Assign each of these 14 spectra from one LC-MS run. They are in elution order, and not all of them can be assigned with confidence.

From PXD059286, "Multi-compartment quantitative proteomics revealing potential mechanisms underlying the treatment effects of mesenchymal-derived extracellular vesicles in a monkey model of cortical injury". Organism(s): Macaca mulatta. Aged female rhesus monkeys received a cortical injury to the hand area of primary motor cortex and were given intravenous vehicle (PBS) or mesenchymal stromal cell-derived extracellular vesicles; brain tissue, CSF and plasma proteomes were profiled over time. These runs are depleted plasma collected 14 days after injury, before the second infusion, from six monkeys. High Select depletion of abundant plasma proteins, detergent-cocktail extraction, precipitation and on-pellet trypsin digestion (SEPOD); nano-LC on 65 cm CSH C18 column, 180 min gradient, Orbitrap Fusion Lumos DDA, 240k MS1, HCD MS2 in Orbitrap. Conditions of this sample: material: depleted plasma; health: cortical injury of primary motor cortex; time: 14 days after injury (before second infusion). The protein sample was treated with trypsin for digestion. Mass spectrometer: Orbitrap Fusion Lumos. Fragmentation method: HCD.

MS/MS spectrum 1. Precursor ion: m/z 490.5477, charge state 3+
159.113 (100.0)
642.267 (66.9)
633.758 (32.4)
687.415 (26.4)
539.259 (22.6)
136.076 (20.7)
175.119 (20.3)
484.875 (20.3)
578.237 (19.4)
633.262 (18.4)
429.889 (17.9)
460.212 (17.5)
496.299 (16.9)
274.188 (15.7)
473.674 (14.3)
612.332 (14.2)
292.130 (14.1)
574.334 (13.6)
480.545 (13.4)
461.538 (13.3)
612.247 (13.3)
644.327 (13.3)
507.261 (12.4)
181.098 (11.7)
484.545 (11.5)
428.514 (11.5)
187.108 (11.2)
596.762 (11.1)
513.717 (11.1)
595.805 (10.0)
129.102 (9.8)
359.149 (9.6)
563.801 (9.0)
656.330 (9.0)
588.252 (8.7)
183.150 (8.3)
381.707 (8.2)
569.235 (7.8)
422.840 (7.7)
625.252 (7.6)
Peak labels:
175.12,y1
496.30,y4
656.33,y5
578.24,y9(2+)
642.27,y10(2+)
428.51,y10(3+)
461.54,y11(3+)
187.11,b2
569.24,y9-18(2+)
633.26,y10-18(2+)
633.76,y10-17(2+)
159.11,a2
484.55,precursor-18(3+)
484.88,precursor-17(3+)
Call: SVQEFANC(+57.02)HLAR and a calcium ion in place of two protons (+37.947 Da), position not fixed by the fragments (tentative)

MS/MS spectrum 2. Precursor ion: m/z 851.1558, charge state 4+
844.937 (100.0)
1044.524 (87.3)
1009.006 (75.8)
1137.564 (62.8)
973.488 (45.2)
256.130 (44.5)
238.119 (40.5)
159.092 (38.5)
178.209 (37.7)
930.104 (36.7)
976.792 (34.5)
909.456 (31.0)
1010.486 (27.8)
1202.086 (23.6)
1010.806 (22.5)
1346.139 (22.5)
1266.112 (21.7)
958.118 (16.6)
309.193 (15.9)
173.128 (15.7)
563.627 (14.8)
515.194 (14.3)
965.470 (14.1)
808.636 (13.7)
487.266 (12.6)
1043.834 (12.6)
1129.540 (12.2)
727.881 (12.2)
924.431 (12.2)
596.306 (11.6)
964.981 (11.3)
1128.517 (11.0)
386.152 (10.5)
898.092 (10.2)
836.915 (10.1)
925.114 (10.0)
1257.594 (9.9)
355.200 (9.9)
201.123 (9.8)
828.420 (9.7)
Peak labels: no assignments
Call: unknown

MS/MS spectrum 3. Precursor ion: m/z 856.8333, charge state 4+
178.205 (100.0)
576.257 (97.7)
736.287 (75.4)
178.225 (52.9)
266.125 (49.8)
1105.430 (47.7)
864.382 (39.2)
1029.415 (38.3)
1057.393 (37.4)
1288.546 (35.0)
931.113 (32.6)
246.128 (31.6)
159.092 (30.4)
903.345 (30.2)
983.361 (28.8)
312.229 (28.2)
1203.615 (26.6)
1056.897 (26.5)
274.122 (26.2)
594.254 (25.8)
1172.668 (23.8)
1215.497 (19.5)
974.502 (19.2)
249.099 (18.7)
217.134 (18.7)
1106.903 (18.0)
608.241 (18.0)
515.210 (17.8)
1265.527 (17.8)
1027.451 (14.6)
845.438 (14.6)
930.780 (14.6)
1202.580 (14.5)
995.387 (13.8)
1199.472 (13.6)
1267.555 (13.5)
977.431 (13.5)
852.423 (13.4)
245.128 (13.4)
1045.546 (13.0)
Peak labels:
576.26,y5
736.29,y6
864.38,y7
1027.45,y8
903.35,y14(2+)
983.36,y15(2+)
1056.90,y16(2+)
1105.43,y17(2+)
266.13,b2
1029.42,b9
515.21,b9(2+)
1215.50,b10
608.24,b10(2+)
249.10,b2-17
217.13,internal-PF-28
245.13,internal-PF
159.09,Imm-W
1057.39,y16(2+) 13C
Call: HQSAC(+57.02)KDSDWPFC(+57.02)SDEDW(+31.99)NYKC(+57.02)PSGC(+57.02)R (speculative)

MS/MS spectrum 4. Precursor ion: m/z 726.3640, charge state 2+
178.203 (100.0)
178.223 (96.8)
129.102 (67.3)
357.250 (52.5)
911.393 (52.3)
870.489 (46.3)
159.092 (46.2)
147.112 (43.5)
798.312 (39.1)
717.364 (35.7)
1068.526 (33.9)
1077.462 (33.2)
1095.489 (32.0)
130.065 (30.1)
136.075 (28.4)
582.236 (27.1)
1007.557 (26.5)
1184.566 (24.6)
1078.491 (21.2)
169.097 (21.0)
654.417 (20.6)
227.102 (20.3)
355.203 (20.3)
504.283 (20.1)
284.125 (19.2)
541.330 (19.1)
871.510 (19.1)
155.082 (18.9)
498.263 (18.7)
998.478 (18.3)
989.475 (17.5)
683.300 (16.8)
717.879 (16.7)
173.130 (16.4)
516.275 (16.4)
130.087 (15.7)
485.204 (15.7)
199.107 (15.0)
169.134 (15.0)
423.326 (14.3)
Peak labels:
147.11,y1
357.25,y3
541.33,y5
654.42,y6
870.49,y8
1007.56,y9
504.28,y9(2+)
582.24,b5
798.31,b7
911.39,b8
1095.49,b10
129.10,y1-18
130.09,y1-17
1077.46,b10-18
717.36,precursor-18(2+)
Call: C(+39.99)TVTHTDLPSPLK (fair)

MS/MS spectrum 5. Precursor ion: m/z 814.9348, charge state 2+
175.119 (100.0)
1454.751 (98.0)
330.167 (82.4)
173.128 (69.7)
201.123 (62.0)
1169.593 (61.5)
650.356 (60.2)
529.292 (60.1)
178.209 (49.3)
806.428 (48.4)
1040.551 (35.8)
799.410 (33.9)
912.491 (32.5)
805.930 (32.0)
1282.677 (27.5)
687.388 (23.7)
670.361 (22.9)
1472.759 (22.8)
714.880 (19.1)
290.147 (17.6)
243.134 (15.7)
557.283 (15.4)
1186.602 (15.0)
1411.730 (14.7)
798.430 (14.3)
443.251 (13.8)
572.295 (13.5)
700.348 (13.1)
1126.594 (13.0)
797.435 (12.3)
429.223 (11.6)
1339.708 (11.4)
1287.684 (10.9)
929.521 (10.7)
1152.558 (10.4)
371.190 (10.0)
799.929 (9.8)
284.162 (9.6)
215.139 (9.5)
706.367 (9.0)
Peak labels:
175.12,y1
290.15,y2
687.39,y5
929.52,y7
529.29,y8(2+)
1186.60,y9
650.36,y10(2+)
714.88,y11(2+)
201.12,b2
330.17,b3
443.25,b4
572.30,b5
700.35,b6
1339.71,b11
670.36,b11(2+)
1454.75,b12
429.22,y3-17
557.28,y4-17
798.43,y6-18
799.41,y6-17
912.49,y7-17
1040.55,y8-17
1169.59,y9-17
1282.68,y10-17
1411.73,y11-17
706.37,y11-17(2+)
173.13,a2
805.93,precursor-18(2+)
806.43,precursor-17(2+)
215.14,internal-LE-28
243.13,internal-LE
371.19,internal-IEQ
Call: SLEIEQLELQRDR (firm)
Mods: none
Mass error: +1.3 ppm
Cleavages seen: 8 of 12
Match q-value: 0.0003
Peptide ends: one end was not made by the enzyme

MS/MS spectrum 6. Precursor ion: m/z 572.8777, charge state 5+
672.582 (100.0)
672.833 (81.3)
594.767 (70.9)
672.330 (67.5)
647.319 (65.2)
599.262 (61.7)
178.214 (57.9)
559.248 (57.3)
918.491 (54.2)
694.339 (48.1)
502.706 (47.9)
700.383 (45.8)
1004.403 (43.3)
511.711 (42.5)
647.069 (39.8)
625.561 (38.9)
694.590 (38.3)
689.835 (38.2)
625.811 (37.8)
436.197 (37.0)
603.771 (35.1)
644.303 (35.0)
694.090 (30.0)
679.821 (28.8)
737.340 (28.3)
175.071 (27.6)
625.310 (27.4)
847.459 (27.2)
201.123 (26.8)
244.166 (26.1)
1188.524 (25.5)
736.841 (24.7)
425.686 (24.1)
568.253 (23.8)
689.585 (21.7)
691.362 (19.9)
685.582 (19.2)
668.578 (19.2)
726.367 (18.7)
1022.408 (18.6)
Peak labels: no assignments
Call: no confident match

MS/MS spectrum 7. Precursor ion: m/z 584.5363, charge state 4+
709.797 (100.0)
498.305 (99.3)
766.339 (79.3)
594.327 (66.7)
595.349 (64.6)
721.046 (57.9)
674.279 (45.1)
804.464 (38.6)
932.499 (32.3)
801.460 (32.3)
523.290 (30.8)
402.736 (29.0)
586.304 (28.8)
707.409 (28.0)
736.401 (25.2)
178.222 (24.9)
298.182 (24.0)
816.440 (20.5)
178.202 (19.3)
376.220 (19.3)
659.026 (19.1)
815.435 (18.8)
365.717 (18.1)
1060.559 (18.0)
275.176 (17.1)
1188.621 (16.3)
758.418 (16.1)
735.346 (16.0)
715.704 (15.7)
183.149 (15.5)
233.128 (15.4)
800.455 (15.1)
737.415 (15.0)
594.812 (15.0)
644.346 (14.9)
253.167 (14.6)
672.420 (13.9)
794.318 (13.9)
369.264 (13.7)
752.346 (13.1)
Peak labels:
275.18,y2
376.22,y3
523.29,y4
594.33,y5
707.41,y6
804.46,y7
402.74,y7(2+)
674.28,b12(2+)
709.80,b13(2+)
766.34,b14(2+)
Call: KGD(-18.01)TFSC(+57.02)M(+15.99)VGHEALPLAFTQK (speculative); or KGDTFS(-18.01)C(+57.02)M(+15.99)VGHEALPLAFTQK (speculative); or KGDT(-18.01)FSC(+57.02)M(+15.99)VGHEALPLAFTQK (speculative)
The site of the modification is ambiguous.

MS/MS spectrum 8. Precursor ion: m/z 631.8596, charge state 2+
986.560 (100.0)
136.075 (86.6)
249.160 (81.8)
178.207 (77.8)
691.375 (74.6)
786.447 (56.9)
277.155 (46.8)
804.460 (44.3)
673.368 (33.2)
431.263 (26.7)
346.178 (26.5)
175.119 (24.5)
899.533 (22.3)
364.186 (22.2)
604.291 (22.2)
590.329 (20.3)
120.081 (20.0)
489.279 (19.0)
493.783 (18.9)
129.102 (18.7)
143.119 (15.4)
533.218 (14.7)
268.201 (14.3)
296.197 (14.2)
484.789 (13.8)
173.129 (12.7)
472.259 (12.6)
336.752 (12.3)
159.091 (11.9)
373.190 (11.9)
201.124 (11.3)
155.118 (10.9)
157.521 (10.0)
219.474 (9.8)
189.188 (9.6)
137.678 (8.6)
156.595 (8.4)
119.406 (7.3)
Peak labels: no assignments
Call: unassigned

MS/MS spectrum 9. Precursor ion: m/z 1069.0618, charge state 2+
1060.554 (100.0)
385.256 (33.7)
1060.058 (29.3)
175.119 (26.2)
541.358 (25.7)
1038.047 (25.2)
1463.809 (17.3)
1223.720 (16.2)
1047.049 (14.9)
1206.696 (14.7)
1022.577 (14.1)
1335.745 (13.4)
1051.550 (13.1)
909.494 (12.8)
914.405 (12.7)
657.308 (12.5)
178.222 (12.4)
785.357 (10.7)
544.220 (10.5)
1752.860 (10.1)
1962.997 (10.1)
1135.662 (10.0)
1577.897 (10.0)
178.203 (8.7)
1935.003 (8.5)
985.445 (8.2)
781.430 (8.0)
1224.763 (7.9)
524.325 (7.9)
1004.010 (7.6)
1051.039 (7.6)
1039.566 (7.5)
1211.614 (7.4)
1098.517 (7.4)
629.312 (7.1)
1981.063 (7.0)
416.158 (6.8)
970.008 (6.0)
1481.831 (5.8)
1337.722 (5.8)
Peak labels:
175.12,y1
385.26,y3
541.36,y4
1223.72,y10
970.01,y16(2+)
416.16,b4
544.22,b5
657.31,b6
785.36,b7
914.41,b8
985.45,b9
1098.52,b10
1211.61,b11
1752.86,b15
1963.00,b17
524.33,y4-17
781.43,y6-17
909.49,y7-17
1022.58,y8-17
1135.66,y9-17
1206.70,y10-17
1335.75,y11-17
1463.81,y12-17
1935.00,a17
1060.06,precursor-18(2+)
1060.55,precursor-17(2+)
Call: PTGC(+57.02)QLQEALLQQERPIR (firm)
Mods: carbamidomethylation on C4
Mass error: -0.9 ppm
Cleavages seen: 12 of 17
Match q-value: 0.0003
Peptide ends: one end was not made by the enzyme

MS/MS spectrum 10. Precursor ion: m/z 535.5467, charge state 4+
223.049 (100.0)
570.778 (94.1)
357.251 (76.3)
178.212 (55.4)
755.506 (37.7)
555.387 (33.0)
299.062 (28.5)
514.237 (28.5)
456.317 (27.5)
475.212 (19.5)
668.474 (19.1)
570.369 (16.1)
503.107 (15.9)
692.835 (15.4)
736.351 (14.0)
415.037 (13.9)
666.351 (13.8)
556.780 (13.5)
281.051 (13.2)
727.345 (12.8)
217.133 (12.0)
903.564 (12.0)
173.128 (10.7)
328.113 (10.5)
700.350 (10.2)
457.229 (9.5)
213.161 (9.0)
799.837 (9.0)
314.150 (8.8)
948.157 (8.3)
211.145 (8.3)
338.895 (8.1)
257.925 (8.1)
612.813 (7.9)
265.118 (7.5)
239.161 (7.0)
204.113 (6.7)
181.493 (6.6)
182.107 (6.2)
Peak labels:
357.25,y3
456.32,y4
555.39,y5
668.47,y6
755.51,y7
475.21,b4
700.35,b6
514.24,b9(2+)
570.78,b10(2+)
692.84,b12(2+)
736.35,b13(2+)
727.35,b13-18(2+)
211.15,internal-LP
213.16,internal-IV
328.11,internal-PDD
666.35,internal-PKPDDL
Call: GRTC(+57.02)PKPDDLPFSIVVPLK (firm)
Mods: carbamidomethylation on C4
Mass error: +0.9 ppm
Cleavages seen: 9 of 18
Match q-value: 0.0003
Peptide ends: one end was not made by the enzyme

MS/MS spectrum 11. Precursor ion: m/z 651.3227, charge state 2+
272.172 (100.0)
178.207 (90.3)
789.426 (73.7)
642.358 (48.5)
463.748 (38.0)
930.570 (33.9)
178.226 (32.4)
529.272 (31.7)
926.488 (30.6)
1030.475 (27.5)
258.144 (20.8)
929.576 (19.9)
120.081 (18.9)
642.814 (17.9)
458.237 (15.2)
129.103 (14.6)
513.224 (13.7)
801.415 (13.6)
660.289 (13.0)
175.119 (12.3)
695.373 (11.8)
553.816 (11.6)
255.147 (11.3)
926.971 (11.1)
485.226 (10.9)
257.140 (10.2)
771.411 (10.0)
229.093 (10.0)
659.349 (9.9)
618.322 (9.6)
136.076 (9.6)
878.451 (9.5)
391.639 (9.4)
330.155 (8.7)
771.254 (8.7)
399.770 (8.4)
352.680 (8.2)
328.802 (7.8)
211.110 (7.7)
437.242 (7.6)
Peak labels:
175.12,y1
272.17,y2
458.24,y4
529.27,y5
642.36,y6
789.43,y7
926.49,y8
463.75,y8(2+)
229.09,b3
513.22,b5
660.29,b6
1030.48,b10
255.15,y2-17
771.41,y7-18
485.23,a5
642.81,precursor-17(2+)
120.08,Imm-F
Call: GNGFHFLAGEPR (firm)
Mods: none
Mass error: -0.3 ppm
Cleavages seen: 8 of 11
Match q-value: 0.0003
Peptide ends: one end was not made by the enzyme

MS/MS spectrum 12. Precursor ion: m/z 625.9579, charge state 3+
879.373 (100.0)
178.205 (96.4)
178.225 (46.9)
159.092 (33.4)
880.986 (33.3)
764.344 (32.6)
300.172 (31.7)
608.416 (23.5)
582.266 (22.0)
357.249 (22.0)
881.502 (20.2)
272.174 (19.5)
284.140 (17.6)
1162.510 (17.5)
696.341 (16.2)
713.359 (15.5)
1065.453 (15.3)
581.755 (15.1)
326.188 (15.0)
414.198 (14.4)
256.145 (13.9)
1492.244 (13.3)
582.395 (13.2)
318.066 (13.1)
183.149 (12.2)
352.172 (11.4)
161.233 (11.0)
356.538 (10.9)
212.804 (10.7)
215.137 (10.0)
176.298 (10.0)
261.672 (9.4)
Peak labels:
357.25,y3
764.34,y6
879.37,y7
1065.45,y8
1162.51,y9
581.76,y9(2+)
300.17,b2
713.36,b6
696.34,b6-17
272.17,a2
256.15,internal-PW-28
284.14,internal-PW
414.20,internal-LEGN
159.09,Imm-W
Call: LWLEGNPWDC(+57.02)SC(+57.02)PLK isolated at M+1 (good)
Mods: carbamidomethylation on C10 and carbamidomethylation on C12
Cleavages seen: 6 of 14
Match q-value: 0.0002

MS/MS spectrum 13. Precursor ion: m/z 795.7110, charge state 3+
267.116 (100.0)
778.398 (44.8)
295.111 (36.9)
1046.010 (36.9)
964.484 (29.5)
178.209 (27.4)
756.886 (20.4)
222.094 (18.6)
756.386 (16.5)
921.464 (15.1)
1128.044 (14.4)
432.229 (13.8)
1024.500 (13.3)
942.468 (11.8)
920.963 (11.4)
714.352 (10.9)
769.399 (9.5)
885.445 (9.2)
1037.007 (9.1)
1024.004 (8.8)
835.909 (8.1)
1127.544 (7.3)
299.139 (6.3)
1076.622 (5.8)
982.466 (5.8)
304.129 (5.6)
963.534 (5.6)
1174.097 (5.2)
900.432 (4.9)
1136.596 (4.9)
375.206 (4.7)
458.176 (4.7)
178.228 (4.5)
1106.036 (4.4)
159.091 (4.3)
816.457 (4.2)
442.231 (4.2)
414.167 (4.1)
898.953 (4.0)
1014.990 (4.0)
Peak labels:
375.21,y3
432.23,y4
963.53,y9
1076.62,y10
778.40,y14(2+)
835.91,y15(2+)
885.45,y16(2+)
920.96,y17(2+)
964.48,y18(2+)
1046.01,y19(2+)
1127.54,y20(2+)
295.11,b2
458.18,b3
769.40,y14-18(2+)
1037.01,y19-18(2+)
267.12,a2
414.17,internal-YYS
442.23,internal-DPTK
921.46,y17(2+) 13C
1128.04,y20(2+) 13C
Call: MYYSAVDPTKDIFTGLIGPMK with a calcium ion in place of two protons (+37.947 Da) (unlocalised) (good)

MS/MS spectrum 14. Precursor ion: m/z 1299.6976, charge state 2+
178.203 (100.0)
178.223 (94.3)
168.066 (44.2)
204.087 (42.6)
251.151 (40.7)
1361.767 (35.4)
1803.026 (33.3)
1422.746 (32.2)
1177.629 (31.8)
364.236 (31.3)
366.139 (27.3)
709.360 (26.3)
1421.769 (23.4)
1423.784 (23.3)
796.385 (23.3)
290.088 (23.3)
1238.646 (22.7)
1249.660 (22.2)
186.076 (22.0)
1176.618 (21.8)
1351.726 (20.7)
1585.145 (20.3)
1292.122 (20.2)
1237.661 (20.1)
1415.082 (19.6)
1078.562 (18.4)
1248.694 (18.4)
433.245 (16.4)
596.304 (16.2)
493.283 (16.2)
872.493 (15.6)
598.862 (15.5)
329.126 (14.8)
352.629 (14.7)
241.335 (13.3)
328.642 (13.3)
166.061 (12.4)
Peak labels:
433.25,y5
596.30,y6
1237.66,y13
1421.77,y15
251.15,b2
364.24,b3
493.28,b4
709.36,b6
796.39,b7
1176.62,b11
1177.63,b11 13C
Call: LHLETDSPALVALGALDTALYAAGSK isolated at M+1 (good)
Mods: none
Cleavages seen: 9 of 25
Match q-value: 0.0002